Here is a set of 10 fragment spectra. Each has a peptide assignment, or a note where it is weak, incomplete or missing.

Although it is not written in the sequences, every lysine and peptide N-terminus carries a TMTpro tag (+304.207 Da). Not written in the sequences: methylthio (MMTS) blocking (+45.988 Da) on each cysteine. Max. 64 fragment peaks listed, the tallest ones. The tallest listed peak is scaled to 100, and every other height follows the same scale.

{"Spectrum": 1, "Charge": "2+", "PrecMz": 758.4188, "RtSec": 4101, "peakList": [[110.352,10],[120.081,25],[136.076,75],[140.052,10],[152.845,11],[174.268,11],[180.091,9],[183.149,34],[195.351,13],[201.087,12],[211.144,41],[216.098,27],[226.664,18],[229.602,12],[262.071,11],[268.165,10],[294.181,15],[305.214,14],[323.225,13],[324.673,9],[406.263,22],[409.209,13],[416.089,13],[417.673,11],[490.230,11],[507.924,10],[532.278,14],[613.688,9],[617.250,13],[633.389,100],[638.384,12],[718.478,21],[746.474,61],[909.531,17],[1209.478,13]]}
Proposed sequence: TINLYPLTNY (40%)
Explained peaks:
136.076 → imm. Y
305.214 → intact tag
406.263 → b1
633.389 → b3
718.478 → a4
746.474 → b4
909.531 → b5

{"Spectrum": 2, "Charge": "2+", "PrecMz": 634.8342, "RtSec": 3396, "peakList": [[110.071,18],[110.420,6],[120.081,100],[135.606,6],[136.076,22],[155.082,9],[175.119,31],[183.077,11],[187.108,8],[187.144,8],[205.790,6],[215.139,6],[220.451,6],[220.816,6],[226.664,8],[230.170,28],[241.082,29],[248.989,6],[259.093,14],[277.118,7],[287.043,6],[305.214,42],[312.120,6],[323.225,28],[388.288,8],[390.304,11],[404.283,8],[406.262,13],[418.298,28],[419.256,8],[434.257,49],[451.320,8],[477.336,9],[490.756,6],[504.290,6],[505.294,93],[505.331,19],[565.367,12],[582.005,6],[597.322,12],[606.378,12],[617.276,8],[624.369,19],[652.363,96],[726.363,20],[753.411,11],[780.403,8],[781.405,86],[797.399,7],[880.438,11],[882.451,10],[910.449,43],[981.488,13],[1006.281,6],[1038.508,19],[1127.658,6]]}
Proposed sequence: EAFEEAGVL (99%)
Explained peaks:
120.081 → imm. F
241.082 → int. EE-H2O
259.093 → int. EE
277.118 → int. FE
305.214 → intact tag
406.262 → a1
434.257 → b1
505.294 → b2
624.369 → a3
652.363 → b3
753.411 → a4
781.405 → b4
882.451 → a5
910.449 → b5
981.488 → b6
1038.508 → b7

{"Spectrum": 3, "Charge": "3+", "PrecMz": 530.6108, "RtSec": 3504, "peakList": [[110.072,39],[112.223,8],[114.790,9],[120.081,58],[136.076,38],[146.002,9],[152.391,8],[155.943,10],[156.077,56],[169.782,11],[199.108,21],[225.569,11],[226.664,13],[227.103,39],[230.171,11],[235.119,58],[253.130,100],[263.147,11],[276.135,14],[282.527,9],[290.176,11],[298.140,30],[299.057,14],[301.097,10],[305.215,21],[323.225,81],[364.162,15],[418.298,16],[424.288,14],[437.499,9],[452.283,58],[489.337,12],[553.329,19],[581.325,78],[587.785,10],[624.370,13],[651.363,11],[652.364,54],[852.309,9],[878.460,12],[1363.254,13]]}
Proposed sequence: FEAPEALFQPH (99%)
Explained peaks:
110.072 → imm. H
120.081 → imm. F
156.077 → y1
199.108 → int. PE-CO
227.103 → int. PE
235.119 → y2-H2O
253.130 → y2
276.135 → int. FQ
298.140 → int. EAP
305.215 → intact tag
364.162 → y3-NH3
424.288 → a1
452.283 → b1
553.329 → a2
581.325 → b2
624.370 → a3
652.364 → b3
878.460 → b5

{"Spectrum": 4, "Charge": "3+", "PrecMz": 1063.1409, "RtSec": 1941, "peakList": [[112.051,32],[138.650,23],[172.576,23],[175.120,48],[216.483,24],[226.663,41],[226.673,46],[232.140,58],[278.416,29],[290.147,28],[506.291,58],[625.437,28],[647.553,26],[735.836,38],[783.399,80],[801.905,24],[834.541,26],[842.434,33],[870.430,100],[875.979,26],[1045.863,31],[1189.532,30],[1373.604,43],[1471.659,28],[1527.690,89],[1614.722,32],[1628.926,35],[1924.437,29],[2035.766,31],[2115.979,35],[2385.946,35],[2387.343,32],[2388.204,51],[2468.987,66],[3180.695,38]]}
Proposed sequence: SNYNSPGSGQNYSGPPSSYQSSQGGYGR (90%)
Explained peaks:
175.120 → y1
232.140 → y2
506.291 → b2
735.836 → y14++
783.399 → b4
842.434 → a5
870.430 → b5
1189.532 → y11
1373.604 → y13
1527.690 → y15
1614.722 → y16

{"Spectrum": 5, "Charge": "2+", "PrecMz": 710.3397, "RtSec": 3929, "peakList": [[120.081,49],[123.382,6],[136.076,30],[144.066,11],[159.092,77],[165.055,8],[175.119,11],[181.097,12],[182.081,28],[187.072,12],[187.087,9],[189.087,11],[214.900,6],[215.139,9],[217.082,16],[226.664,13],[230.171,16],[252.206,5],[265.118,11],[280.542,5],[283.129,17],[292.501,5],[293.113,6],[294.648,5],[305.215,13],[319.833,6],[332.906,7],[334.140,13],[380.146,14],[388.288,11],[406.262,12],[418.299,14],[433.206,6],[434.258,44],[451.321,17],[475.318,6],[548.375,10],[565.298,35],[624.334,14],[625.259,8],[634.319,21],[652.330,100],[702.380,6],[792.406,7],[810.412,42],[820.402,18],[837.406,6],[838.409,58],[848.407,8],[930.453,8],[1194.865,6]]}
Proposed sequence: EMSWIADTY (99%)
Explained peaks:
136.076 → imm. Y
159.092 → imm. W
182.081 → y1
187.072 → int. AD
189.087 → int. DT-CO
217.082 → int. DT
265.118 → y2-H2O
283.129 → y2
305.215 → intact tag
380.146 → y3-H2O
406.262 → a1
434.258 → b1
565.298 → b2
624.334 → a3
634.319 → b3-H2O
652.330 → b3
810.412 → a4
820.402 → b4-H2O
838.409 → b4

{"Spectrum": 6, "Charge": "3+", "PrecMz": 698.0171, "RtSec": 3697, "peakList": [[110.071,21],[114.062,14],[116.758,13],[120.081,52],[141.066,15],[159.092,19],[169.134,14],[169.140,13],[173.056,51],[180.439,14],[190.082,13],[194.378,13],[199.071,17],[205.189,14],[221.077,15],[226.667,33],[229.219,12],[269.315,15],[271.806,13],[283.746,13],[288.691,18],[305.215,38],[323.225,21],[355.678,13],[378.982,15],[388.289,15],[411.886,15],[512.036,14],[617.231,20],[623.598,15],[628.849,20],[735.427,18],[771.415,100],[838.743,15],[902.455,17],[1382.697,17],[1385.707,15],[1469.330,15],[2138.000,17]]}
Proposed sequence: DVNLRPEQLGDICVGN (90%)
Explained peaks:
173.056 → y2-NH3
190.082 → y2
305.215 → intact tag
628.849 → b8++
771.415 → b11++
902.455 → b13++

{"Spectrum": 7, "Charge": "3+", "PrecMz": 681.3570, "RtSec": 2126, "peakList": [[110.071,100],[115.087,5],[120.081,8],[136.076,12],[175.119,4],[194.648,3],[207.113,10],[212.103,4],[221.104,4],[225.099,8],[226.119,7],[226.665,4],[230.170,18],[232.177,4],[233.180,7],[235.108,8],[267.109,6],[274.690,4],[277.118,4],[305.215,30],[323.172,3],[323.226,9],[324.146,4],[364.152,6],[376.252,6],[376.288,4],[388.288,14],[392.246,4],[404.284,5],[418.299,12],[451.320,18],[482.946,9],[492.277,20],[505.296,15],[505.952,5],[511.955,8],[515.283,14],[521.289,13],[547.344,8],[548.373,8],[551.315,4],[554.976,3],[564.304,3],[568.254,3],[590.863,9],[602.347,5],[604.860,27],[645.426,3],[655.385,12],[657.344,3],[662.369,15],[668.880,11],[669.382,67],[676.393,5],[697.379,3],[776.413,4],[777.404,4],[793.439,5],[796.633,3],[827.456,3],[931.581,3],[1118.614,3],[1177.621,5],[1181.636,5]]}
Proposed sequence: LEDNKEHSFEVS (99%)
Explained peaks:
110.071 → imm. H
120.081 → imm. F
305.215 → intact tag
364.152 → int. SFE
418.299 → b1
547.344 → b2
604.860 → b5++
662.369 → b3
669.382 → b6++
676.393 → int. NKE
776.413 → b4

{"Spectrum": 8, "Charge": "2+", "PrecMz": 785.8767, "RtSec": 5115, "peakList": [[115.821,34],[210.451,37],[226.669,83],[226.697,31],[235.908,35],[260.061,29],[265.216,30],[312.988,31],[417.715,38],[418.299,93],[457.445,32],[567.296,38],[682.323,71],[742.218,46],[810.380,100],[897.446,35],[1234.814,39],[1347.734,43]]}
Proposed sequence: ICDQWDALGSL (60%)
Explained peaks:
418.299 → b1
567.296 → b2
682.323 → b3
810.380 → b4

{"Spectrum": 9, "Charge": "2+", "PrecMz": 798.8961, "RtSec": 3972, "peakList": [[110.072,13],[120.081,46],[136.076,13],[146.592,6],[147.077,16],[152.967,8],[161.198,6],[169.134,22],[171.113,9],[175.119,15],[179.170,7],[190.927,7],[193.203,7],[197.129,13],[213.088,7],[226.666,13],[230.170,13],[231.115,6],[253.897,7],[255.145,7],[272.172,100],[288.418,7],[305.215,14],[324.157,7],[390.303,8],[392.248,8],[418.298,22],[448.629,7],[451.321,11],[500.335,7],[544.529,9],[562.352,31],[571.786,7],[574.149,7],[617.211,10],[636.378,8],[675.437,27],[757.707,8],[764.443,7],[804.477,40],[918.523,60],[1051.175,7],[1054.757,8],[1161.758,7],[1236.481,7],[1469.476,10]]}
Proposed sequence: SLGIENPVCEVS (65%)
Explained peaks:
305.215 → intact tag
392.248 → b1
562.352 → b3
675.437 → b4
804.477 → b5
918.523 → b6

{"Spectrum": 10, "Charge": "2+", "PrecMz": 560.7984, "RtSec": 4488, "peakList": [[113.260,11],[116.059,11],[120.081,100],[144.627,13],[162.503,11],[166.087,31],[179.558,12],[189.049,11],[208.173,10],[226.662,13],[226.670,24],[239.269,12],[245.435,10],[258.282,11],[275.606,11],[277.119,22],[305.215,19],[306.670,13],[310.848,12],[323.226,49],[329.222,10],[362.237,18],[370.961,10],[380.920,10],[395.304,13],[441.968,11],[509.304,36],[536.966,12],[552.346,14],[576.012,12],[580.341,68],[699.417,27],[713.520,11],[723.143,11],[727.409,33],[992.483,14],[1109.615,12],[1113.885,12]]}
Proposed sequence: GFAFVEF (98%)
Explained peaks:
120.081 → imm. F
166.087 → y1
277.119 → y2-H2O
305.215 → intact tag
362.237 → b1
509.304 → b2
552.346 → a3
580.341 → b3
699.417 → a4
727.409 → b4

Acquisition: Sample organism: Homo sapiens. Recorded for this sample: strain: LNCaP; material: nuclear lysate. enzyme=trypsin. Instrument and fragmentation method: Orbitrap Exploris 480, HCD.